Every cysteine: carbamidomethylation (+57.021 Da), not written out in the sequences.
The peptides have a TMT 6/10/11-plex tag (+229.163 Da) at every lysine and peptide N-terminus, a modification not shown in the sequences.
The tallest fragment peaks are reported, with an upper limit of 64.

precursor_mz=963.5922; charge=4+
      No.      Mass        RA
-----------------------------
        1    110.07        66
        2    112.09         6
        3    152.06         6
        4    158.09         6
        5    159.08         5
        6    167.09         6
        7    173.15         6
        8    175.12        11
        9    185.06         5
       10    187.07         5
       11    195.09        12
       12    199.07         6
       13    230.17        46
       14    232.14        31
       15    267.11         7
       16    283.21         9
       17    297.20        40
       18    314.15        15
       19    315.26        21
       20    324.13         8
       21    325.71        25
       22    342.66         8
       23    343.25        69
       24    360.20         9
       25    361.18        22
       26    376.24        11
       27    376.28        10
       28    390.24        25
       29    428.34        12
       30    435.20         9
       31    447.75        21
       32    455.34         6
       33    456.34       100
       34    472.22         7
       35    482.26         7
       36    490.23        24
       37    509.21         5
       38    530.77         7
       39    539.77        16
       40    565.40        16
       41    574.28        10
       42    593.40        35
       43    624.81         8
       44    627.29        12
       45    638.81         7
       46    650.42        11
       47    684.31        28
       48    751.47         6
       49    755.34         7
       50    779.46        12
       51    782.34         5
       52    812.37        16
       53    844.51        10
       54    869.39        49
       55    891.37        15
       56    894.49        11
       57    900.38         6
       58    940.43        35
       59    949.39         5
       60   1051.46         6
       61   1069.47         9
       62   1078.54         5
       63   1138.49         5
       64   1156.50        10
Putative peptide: LIHGEDS(ph)DS(ph)EGDDDGRGS(ph)S(ph)GCSEAGGAGHEEGR [0.25]; else LIHGEDS(ph)DS(ph)EGDDDGRGS(ph)SGCS(ph)EAGGAGHEEGR [0.25]; else LIHGEDS(ph)DSEGDDDGRGS(ph)S(ph)GCS(ph)EAGGAGHEEGR [0.20]; else LIHGEDS(ph)DS(ph)EGDDDGRGSS(ph)GCS(ph)EAGGAGHEEGR [0.20]
The doubt is over which residue is modified.
Protein's organism: Mus musculus
Annotation, assuming the first: immonium H at 110.07, immonium R-NH3 at 112.09, y1-NH3 at 158.09, internal-GE-CO at 159.08, internal-HG-CO at 167.09, y1 at 175.12, internal-GE at 187.07, internal-HG at 195.09, tag ion at 230.17, y2 at 232.14, internal-HE at 267.11, b3^2 at 297.20, y5^2 at 314.15, a1 at 315.26, internal-HGE at 324.13, b4^2 at 325.71, y6^2 at 342.66, b1 at 343.25, y3 at 361.18, b5^2 at 390.24, a2 at 428.34, y9^2 at 435.20, b6^2 at 447.75, b2 at 456.34, y4-H2O at 472.22, b7-H3PO4^2 at 482.26, y4 at 490.23, b8-H3PO4^2 at 539.77, a3 at 565.40, b3 at 593.40, y5 at 627.29, b4 at 650.42, y6 at 684.31, a5 at 751.47, y7 at 755.34, b5 at 779.46, y8 at 812.37, y9 at 869.39, b6 at 894.49, y10 at 940.43, y11-H2O at 1051.46, y11 at 1069.47, b8-H3PO4 at 1078.54, y12-H2O at 1138.49, y12 at 1156.50

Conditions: Sample species: Mus musculus. Islet proteins digested, TMT labeled, sequential TiO2 enrichment of phosphopeptides and formerly sialylated N-linked glycopeptides; LC-MS/MS on Orbitrap Fusion Lumos and Q Exactive HF.